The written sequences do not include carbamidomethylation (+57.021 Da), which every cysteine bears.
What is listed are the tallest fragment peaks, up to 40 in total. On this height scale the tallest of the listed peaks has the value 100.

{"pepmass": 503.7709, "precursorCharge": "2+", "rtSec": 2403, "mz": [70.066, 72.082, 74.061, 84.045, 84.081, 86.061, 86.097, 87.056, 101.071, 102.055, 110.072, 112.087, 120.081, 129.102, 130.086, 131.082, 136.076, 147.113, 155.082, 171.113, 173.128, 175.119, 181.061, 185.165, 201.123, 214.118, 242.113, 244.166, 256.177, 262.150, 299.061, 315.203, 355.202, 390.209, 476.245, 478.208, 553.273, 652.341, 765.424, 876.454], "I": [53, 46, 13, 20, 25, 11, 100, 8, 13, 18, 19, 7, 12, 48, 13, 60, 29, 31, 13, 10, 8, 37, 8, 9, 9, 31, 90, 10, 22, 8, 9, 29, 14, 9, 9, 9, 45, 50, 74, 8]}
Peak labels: 175.119 -> y1, 262.150 -> y2, 390.209 -> y3, 553.273 -> y4, 652.341 -> y5, 765.424 -> y6, 242.113 -> b2, 355.202 -> b3, 876.454 -> y7-NH3, 86.061 -> a1, 214.118 -> a2, 72.082 -> imm V, 84.045 -> imm Q-NH3, 86.097 -> imm L/I, 101.071 -> imm Q, 112.087 -> imm R-NH3, 136.076 -> imm Y
Assignment: [+26.0157]-SQLVYQSR (likely, 80%)
Measured neutral mass: 1005.527 Da

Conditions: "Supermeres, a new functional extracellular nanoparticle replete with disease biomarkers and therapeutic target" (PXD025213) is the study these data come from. The sample derives from Homo sapiens. For digestion, trypsin was used. The peptide ions were fragmented by HCD; the mass spectrometer was Q Exactive Plus.